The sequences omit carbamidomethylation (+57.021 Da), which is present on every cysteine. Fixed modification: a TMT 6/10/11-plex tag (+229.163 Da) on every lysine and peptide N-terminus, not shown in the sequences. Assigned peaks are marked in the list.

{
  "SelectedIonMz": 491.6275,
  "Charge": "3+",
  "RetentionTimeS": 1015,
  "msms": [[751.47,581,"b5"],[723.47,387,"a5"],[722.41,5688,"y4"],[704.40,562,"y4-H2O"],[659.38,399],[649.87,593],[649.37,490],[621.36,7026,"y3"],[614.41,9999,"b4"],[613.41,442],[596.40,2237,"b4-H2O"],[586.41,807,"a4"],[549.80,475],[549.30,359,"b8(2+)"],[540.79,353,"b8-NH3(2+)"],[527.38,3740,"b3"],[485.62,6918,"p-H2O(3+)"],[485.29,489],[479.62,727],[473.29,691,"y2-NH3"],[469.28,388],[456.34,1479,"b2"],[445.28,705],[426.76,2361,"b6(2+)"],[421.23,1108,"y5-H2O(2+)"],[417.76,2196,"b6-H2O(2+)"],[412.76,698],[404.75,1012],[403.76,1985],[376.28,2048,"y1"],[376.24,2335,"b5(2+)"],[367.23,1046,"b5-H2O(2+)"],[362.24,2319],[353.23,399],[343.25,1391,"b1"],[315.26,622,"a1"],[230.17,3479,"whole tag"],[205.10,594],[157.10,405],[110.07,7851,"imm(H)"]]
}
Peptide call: IIASHTMNK 99%
Modified residues: only the fixed ones
Chemical formula: C59[13C]8H115N15[15N]2O17S
Calculated mass: 1471.8587 Da
Intensity explained: 84%
Protein match: Kinesin-like protein KIF9 (KIF9, Q9HAQ2)
Position in protein: 203-211
Stretches of unproven order: M7-N8

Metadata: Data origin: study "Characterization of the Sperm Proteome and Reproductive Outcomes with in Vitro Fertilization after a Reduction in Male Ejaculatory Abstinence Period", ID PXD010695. The analysed material came from Homo sapiens. Experimental condition: material: sperm from semen; clinical group: normal. The peptides come from proteins digested with trypsin. MS instrument: Orbitrap Fusion | fragmentation: HCD.